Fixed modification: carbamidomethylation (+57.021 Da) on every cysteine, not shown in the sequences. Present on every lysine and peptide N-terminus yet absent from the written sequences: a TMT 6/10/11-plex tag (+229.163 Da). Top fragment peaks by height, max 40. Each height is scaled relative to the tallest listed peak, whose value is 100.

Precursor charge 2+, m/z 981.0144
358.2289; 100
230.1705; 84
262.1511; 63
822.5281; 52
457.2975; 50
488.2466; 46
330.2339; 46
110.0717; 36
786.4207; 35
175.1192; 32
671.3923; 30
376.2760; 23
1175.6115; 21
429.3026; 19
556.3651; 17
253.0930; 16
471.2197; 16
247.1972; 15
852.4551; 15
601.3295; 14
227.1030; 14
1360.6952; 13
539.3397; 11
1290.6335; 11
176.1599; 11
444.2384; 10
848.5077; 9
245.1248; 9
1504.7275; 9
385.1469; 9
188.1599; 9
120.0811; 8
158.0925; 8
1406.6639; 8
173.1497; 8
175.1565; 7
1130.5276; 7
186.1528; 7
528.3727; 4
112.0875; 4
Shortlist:
* QVVDDTCTLVIPQ(deam)SR: 98%
Modifications: deamidation on Q13 | Chemical formula: C80[13C]4H142N21[15N]O29S | Matched intensity: 73% | Bonds covered: 9 of 14 | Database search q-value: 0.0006 | Taxon: Mus musculus | Order taken from the database: T6-V10, P12-Q13
Identified fragments:
112.09	immonium R-NH3
158.09	y1-NH3
175.12	y1
227.10	internal-PQ(deam)
230.17	intact tag
245.12	y2-NH3
262.15	y2
330.23	a1
358.23	b1
429.30	a2
457.30	b2
471.22	y4-NH3
488.25	y4
528.37	a3
539.34	b3-NH3
556.37	b3
601.33	y5
671.39	b4
786.42	b5
1130.53	b8-H2O
1175.61	y10
1290.63	y11
1360.70	b10
1504.73	y13

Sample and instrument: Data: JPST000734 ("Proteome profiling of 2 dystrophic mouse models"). The sample originates from Mus musculus. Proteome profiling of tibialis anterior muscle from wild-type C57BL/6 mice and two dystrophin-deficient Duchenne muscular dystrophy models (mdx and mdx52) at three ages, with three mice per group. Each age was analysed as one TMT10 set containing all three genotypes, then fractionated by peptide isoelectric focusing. Protease: trypsin. Measured on Q Exactive (HCD).